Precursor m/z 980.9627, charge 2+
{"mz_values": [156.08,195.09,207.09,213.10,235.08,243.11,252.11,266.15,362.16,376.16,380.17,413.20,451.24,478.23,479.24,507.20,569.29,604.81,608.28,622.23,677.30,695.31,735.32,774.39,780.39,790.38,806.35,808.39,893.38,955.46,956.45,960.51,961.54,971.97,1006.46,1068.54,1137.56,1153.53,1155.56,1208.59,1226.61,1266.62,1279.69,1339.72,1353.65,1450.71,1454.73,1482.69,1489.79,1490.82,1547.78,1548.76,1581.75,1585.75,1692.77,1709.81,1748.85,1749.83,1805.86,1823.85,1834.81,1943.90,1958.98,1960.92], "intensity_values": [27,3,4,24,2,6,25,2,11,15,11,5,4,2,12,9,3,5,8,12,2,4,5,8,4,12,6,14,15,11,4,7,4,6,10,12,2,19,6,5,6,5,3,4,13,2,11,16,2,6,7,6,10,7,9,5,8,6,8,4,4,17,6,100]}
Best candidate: HNQVESIFLSAIDMYGH, 0.99
PTMs: none
Monoisotopic mass: 1959.9149 Da
Error: -2.1 ppm
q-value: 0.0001
Observed mass: 1959.911 Da
Peak identities:
ion	m/z
parent	1960.92
y(1)	156.08
b(2)	252.11
y(2)	213.10
y(10)	1153.53
y(13)	1482.69
y(8)	893.38
y(3)	376.16
b(7)	808.39
y(12)	1353.65
b(9)	1068.54
y(5)	622.23
b(7)-H2O	790.38
b(4)	479.24
b(3)	380.17
b(3)-H2O	362.16
b(8)	955.46
b(13)	1454.73
y(14)	1581.75
y(9)	1006.46
y(4)	507.20
b(5)	608.28
b(16)	1805.86
b(14)	1585.75
parent-H2O^2+	971.97
b(11)	1226.61
int(NQ)	243.11
y(7)	806.35
b(10)	1155.56
y(15)	1709.81
b(11)-H2O^2+	604.81
y(11)	1266.62
y(6)	735.32
a(4)	451.24
y(16)	1823.85
b(6)	695.31
b(10)-H2O^2+	569.29
y(2)-H2O	195.09
b(2)-NH3	235.08
b(10)-H2O	1137.56
b(6)-H2O	677.30
b(8)^2+	478.23

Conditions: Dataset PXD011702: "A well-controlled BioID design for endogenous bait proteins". The origin of the sample is Homo sapiens. Sample conditions: strain: HCT116; material: cells; treatment: doxorubicin and biotin; dose: doxorubicin 1 µM; biotin 50 µM; time: 24 h; medium: McCoy's 5A with dialyzed FBS; extract: streptavidin enrichment of biotinylated proteins. For digestion, trypsin was used. Measured on Q Exactive. Charge deconvolution was applied to those fragments whose charge was readable.